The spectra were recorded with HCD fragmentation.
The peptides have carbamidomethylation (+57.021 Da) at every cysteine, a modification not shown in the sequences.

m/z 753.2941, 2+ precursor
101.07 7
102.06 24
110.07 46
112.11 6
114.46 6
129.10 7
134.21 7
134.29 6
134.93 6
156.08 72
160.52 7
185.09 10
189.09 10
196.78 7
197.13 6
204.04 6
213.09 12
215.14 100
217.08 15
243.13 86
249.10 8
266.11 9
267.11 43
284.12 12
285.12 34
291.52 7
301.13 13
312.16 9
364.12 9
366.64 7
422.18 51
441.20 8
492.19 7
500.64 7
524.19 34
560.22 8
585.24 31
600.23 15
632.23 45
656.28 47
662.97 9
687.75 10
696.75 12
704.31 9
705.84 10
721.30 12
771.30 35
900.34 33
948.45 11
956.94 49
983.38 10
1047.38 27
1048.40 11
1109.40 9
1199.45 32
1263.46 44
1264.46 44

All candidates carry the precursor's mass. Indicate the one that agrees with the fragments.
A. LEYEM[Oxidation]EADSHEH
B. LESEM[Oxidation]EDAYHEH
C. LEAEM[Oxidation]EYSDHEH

B

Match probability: 99%
Peak identities: 102.06: imm. E, 110.07: imm. H, 156.08: y1, 189.09: int(ES-CO), 215.14: a2, 217.08: int(ES), 243.13: b2, 267.11: y2-H2O, 285.12: y2, 301.13: int(YH), 312.16: b3-H2O, 364.12: int(SEM[Oxidation]), 422.18: y3, 441.20: b4-H2O, 492.19: y8-CH4SO²⁺, 524.19: y8²⁺, 585.24: y4, 600.23: y10-CH4SO²⁺, 632.23: y10²⁺, 656.28: y5, 687.75: y11-H2O²⁺, 696.75: y11²⁺, 721.30: p-CH4SO²⁺, 771.30: y6, 900.34: y7, 983.38: y8-CH4SO, 1047.38: y8, 1199.45: y10-CH4SO, 1263.46: y10, 1264.46: y10 isotope